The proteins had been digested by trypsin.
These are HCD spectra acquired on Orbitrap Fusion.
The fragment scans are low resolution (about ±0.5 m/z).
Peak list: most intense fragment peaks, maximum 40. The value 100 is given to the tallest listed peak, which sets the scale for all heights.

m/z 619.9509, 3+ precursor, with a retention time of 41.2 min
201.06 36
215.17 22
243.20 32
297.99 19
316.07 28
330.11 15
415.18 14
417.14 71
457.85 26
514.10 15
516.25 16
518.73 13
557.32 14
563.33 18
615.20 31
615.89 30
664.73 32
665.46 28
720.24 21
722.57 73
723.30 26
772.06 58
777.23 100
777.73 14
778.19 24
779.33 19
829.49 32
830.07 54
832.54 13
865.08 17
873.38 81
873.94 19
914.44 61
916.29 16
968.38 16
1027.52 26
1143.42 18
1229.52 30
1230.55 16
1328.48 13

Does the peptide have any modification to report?
No reportable modification.

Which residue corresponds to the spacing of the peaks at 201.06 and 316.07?
With a residue mass of 115.03, aspartate (D) matches the gap of 115.01.

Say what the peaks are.
417.14 -> y3+ +QNR, 720.24 -> y6+ +GMD, 777.23 -> y7+ +G, 914.44 -> y8+ +H, 457.85 -> y8++, 1027.52 -> y9+ +I, 1229.52 -> y11+ +SD, 615.20 -> y11++, 1328.48 -> y12+ +V, 664.73 -> y12++, 722.57 -> y13++ +D, 772.06 -> y14++ +V, 829.49 -> y15++ +D, 201.06 -> b2+ +IS, 316.07 -> b3+ +D, 415.18 -> b4+ +V, 297.99 -> b3-H2O+, 514.10 -> y9++ or y4-H2O+, 1230.55 -> y11+ isotope

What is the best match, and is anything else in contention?
ISDVDVSDIHGGMDQNR
Confidence: secure

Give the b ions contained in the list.
b2, b3 and b4.

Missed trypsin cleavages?
No site was missed.